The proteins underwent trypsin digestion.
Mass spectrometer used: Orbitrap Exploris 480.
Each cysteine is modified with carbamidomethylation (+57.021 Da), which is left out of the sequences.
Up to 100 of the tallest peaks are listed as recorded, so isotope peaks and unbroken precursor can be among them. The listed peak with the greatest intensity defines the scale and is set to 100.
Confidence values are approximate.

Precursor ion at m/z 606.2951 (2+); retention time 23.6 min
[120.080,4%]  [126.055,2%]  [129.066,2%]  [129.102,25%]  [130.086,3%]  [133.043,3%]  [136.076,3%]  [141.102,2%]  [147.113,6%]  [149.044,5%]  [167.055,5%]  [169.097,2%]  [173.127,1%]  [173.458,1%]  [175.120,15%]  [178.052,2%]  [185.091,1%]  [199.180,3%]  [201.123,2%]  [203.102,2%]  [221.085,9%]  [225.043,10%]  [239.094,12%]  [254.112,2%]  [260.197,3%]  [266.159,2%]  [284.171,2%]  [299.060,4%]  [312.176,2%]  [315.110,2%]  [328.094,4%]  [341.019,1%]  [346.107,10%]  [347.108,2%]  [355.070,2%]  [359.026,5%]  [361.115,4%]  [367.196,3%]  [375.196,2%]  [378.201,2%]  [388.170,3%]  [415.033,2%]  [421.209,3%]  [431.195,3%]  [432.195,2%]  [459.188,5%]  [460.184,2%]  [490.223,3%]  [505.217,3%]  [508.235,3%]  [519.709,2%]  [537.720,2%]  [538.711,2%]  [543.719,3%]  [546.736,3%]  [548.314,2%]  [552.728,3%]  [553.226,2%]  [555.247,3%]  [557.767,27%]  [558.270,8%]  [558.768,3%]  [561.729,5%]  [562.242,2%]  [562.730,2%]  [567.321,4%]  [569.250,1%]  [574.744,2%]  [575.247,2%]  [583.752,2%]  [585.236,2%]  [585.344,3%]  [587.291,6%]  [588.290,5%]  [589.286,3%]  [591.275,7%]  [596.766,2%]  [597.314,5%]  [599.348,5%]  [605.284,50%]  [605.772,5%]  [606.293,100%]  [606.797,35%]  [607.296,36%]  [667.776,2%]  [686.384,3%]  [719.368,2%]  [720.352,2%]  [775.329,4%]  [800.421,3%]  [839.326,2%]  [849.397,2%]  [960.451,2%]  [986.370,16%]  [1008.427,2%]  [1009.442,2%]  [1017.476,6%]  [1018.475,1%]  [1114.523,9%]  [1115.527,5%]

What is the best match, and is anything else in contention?
PPGCNSPEVVR
Confidence: 99%

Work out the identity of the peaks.
175.12 y1; 599.35 y5; 686.38 y6; 800.42 y7; 960.45 y8; 1017.48 y9; 1114.52 y10; 557.77 y10++; 839.33 b8; 606.29 parent++; 315.11 internal PGC; 133.04 imm C(cam); 558.27 y10++ 13C; 558.77 y10++ 13C2; 606.80 parent++ 13C; 607.30 parent++ 13C2; 1018.48 y9 13C; 1115.53 y10 13C

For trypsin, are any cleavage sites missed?
Zero missed sites.

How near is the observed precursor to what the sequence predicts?
The mass error is -0.7 ppm, as the calculated m/z is 606.2955.